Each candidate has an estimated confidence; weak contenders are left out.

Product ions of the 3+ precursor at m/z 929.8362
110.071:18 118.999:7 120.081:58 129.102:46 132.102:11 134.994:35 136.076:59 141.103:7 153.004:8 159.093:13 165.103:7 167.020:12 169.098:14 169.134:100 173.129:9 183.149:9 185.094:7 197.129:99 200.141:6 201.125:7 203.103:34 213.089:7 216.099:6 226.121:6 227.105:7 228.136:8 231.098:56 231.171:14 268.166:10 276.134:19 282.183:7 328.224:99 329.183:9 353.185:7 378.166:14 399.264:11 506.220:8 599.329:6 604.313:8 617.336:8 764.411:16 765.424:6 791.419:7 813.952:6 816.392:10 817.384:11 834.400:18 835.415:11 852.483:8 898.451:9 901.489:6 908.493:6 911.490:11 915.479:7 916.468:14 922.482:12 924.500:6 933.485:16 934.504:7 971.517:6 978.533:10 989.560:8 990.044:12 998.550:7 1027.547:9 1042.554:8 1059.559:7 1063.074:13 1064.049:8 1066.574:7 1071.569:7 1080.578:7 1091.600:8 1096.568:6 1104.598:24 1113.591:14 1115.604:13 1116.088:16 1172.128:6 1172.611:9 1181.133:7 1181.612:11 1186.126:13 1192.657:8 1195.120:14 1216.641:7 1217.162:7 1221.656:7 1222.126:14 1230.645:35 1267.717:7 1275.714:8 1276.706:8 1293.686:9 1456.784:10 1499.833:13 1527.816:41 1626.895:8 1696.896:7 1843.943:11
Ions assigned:
132.102  y1+
231.171  y2+
328.224  y3+
399.264  y4+
1091.600  y10+
231.098  b2+
378.166  b3+
506.220  b4+
834.400  b7+
1696.896  b14+
1843.943  b15+
922.482  b15++
1027.547  b17++
1063.074  b18++
1113.591  b19++
1195.120  b20++
1230.645  b21++
213.089  b2-H2O+
816.392  b7-H2O+
817.384  b7-NH3+
1104.598  b19-H2O++
1186.126  b20-H2O++
1222.126  b21-NH3++
203.103  a2+
141.103  internal-AP-CO
169.098  internal-AP
169.134  internal-VP-CO
197.129  internal-VP
200.141  internal-NL-CO
216.099  internal-TN
228.136  internal-NL
268.166  internal-APV
276.134  internal-FQ
282.183  internal-PLA
329.183  internal-TNL
110.071  Imm-H
120.081  Imm-F
136.076  Imm-Y
Shortlist:
* TEFQTNLVPYPRIHFPLATYAPVI, probability 0.99
PTMs: none
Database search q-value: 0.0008

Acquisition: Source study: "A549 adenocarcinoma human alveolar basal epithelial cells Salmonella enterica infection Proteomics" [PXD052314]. The study covers Escherichia coli and Homo sapiens. A protease was not used on the sample before the peptides were measured. The fragmentation method was HCD, and the measurements were made on Orbitrap Exploris 480.